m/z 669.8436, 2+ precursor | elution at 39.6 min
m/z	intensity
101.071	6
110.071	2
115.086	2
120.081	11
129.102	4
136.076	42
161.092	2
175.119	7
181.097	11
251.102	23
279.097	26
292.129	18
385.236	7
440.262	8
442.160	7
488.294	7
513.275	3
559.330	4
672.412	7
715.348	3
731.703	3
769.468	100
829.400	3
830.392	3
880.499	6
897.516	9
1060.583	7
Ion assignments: 175.119 (y(1) +R), 488.294 (y(3) +AK(gg)), 559.330 (y(4) +A), 672.412 (y(5) +L), 769.468 (y(6) +P), 385.236 (y(6)++), 897.516 (y(7) +Q), 1060.583 (y(8) +Y), 279.097 (b(2) +DY), 442.160 (b(3) +Y), 880.499 (y(7)-NH3), 251.102 (a(2)), 292.129 (internal-YQ), 101.071 (Imm-Q), 136.076 (Imm-Y)
Suggested sequence: DYYQPLAAK(gg)R
Conf.: 0.99
Calculated monoisotopic mass: 1337.6728 Da | Precursor error: -0.1 ppm | Matched intensity: 84% | Bond coverage: 7 of 9 | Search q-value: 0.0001 | Protein match: GEM-interacting protein (Gmip, Q6PGG2) | Protein's organism: Mus musculus | Neutral mass: 1337.673 Da | Residues whose order the peaks leave open: D1-Y2, A8-K9

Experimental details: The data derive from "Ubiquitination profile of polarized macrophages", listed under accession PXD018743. This sample is of Mus musculus origin. Sample details: material: macrophages; treatment: lipopolysaccharide; extract: K-ε-GG ubiquitin remnant peptide enrichment. Proteolytic enzyme: trypsin. The spectra come from Q Exactive, and fragmentation was by HCD.